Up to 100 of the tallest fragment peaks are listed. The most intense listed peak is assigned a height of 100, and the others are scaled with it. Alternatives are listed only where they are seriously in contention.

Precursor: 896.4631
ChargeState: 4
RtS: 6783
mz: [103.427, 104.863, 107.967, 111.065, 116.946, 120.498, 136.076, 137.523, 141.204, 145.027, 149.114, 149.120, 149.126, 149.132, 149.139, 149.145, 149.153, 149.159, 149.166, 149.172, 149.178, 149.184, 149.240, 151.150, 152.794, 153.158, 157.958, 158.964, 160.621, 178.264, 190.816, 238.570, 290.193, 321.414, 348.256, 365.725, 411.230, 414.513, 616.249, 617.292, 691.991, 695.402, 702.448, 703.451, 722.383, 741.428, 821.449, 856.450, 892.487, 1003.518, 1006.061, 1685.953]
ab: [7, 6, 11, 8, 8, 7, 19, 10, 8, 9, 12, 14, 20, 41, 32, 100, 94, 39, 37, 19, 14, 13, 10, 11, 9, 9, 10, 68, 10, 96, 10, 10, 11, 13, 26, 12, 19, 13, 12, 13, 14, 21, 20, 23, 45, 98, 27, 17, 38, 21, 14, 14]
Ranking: {"[TMTpro]-TVGC[Carbamidomethyl]VAGDEESYTVFK[TMTpro]DLFDPIIQDR": "probable"}
Modified residues: a TMTpro tag on the N-terminus, carbamidomethylation on C4 and a TMTpro tag on K16; Elemental formula: C147[13C]14H250N34[15N]4O51S; Error: +0.7 ppm; Intensity explained: 24%; Cleavages seen: 7 of 25; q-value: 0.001; From protein: Creatine kinase M-type (Ckm, P07310); Protein positions: 71-96; Precursor neutral mass: 3581.823 Da; Order not shown by the fragments: T1-C4, G7-Y12, T13-L18, P21-R26
Fragment matches: imm(Y) at 136.076, int(FK[TMTpro]D) at 695.402, b4 at 722.383, y6 at 741.428, b5 at 821.449, y7 at 856.450, b6 at 892.487, y8 at 1003.518, y14++ at 1006.061

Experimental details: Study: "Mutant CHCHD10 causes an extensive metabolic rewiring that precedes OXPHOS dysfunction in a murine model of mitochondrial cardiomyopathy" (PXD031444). Taxonomy: Mus musculus. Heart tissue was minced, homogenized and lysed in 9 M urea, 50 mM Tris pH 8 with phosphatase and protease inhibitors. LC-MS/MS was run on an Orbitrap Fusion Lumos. Conditions of this sample: material: heart. Protease: trypsin. Tandem mass spectra were obtained on Orbitrap Fusion Lumos by means of HCD fragmentation.